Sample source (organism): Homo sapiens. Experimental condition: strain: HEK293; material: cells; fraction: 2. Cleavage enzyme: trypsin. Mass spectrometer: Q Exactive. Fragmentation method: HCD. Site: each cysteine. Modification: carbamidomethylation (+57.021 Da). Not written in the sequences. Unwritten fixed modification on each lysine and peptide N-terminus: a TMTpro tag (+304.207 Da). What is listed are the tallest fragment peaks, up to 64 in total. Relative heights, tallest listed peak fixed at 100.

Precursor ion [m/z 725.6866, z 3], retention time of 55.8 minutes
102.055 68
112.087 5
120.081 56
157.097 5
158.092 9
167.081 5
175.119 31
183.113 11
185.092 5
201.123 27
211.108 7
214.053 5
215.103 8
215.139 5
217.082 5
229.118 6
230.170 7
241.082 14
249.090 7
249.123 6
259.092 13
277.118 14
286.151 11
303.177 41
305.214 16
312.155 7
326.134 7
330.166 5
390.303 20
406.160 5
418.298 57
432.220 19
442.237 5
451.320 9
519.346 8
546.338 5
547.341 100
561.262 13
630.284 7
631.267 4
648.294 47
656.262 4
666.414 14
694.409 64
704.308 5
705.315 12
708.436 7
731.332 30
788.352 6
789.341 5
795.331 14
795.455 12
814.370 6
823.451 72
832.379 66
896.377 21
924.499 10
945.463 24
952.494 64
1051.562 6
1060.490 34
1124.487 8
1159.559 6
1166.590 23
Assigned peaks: 102.06 imm(E), 112.09 imm(R-NH3), 120.08 imm(F), 158.09 y1-NH3, 175.12 y1, 201.12 internal EV-CO, 211.11 internal EV-H2O, 215.10 internal VD, 215.14 internal IT, 217.08 internal SE, 229.12 internal EV, 241.08 internal EE-H2O, 249.09 internal TM(+15.99), 249.12 internal EF-CO, 259.09 internal EE, 277.12 internal EF, 286.15 y2-NH3, 303.18 y2, 305.21 cleaved tag, 312.16 internal DIT-H2O, 330.17 internal DIT, 390.30 a1, 406.16 internal EFE, 418.30 b1, 432.22 y3, 519.35 a2, 547.34 b2, 561.26 y4, 630.28 y5-H2O, 631.27 y5-NH3, 648.29 y5, 666.41 a3, 694.41 b3, 731.33 y6-CH4SO, 795.33 y6, 795.46 a4, 823.45 b4, 832.38 y7-CH4SO, 896.38 y7, 924.50 a5, 945.46 y8-CH4SO, 952.49 b5, 1051.56 b6, 1060.49 y9-CH4SO, 1124.49 y9, 1159.56 y10-CH4SO, 1166.59 b7
Top candidate: IEFEEVDITM(+15.99)SEEQR
Probability correct: 0.99
Other contenders: nothing close
Mods: oxidation on M10; Formula: C86[13C]7H148N20[15N]2O35S; Calculated monoisotopic mass: 2174.0374 Da; Protein: SH3 domain-binding glutamic acid-rich-like protein 2 (SH3BGRL2, Q9UJC5); Position in protein: 32-46; Species: Homo sapiens; Order not shown by the fragments: none